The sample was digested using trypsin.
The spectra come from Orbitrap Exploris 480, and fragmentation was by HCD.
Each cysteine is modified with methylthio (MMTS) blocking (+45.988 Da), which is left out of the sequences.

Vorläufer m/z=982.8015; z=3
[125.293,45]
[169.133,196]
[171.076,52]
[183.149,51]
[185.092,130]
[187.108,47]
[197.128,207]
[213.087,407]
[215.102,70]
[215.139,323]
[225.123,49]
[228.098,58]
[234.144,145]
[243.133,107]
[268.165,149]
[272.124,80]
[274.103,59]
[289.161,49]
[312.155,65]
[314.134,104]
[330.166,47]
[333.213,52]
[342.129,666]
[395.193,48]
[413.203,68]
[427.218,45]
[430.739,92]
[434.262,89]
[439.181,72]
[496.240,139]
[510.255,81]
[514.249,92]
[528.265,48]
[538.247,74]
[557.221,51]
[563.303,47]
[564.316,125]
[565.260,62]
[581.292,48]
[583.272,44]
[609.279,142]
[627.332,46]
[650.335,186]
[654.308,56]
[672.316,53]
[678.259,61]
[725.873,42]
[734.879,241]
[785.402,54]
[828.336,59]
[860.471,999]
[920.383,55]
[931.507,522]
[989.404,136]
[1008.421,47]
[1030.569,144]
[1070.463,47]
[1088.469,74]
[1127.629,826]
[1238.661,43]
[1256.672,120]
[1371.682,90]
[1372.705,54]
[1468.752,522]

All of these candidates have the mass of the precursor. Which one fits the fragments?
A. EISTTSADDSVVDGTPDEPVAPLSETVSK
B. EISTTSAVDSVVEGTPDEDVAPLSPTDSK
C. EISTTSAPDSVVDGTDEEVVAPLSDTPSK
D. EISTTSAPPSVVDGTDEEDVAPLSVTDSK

A, that is, EISTTSADDSVVDGTPDEPVAPLSETVSK. b and y ions matched to peaks: 18 for A, 3 for B, 4 for C and 3 for D.

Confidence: 99%
Peak assignments: int(PV-CO) (169.133), int(PD-CO) (185.092), int(SV) (187.108), int(PV) (197.128), int(PD) (213.087), int(VD) (215.102), a2 (215.139), b2-H2O (225.123), y2 (234.144), b2 (243.133), int(PVA) (268.165), int(VDG) (272.124), int(SAD) (274.103), b3-H2O (312.155), int(TPD) (314.134), b3 (330.166), y3 (333.213), int(PDE) (342.129), b4-H2O (413.203), int(PLSE) (427.218), y8 2+ (430.739), y4 (434.262), int(PDEP) (439.181), b5-H2O (514.249), int(PLSET) (528.265), int(PDEPV) (538.247), y5 (563.303), y11 2+ (564.316), int(PLSETV) (627.332), y6 (650.335), b7-H2O (672.316), y14-H2O 2+ (725.873), y14 2+ (734.879), y15 2+ (785.402), y8 (860.471), b9 (920.383), y9 (931.507), b10-H2O (989.404), y10 (1030.569), b11-H2O (1088.469), y11 (1127.629), y12-H2O (1238.661), y12 (1256.672), y14 (1468.752)